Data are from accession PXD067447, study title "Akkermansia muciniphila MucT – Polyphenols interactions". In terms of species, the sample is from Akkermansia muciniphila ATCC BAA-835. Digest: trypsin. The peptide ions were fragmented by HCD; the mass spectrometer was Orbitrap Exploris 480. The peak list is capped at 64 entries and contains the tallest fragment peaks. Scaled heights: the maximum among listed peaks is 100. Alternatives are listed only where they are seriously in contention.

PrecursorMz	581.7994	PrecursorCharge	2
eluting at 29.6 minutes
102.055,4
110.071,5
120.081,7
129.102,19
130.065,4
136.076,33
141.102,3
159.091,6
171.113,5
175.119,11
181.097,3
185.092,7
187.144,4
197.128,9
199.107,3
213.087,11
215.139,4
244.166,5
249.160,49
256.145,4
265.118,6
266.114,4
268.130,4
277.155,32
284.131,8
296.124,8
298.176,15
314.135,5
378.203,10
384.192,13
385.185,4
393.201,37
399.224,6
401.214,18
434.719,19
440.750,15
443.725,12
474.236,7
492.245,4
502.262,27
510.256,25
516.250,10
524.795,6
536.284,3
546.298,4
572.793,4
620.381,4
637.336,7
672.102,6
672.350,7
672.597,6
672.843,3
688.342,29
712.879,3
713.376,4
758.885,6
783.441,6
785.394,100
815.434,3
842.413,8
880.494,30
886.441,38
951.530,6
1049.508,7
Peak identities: y6 = 785.394, a2 = 249.160, y7 = 886.441, y6^2+ = 393.201, imm. Y = 136.076, b2 = 277.155, y5 = 688.342, y4 = 502.262, y7-H2O^2+ = 434.719, y3 = 401.214, y3-NH3 = 384.192, y7^2+ = 443.725, y1 = 175.119, b3 = 378.203, y8-H2O^2+ = 516.250, y8 = 1049.508, YT internal = 265.118, imm. W = 159.091, TP-CO internal = 171.113, imm. E = 102.055, precursor-H2O^2+ = 572.793, TPW internal = 385.185, TP internal = 199.107, TP-H2O internal = 181.097
Best hit: LYTPWTPER (0.99)
Elemental formula: C55H79N13O15; Mass error: +2.1 ppm; Intensity explained: 62%; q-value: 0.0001; Taxon: Akkermansia muciniphila; Observed mass: 1161.584 Da; Order taken from the database: P7-E8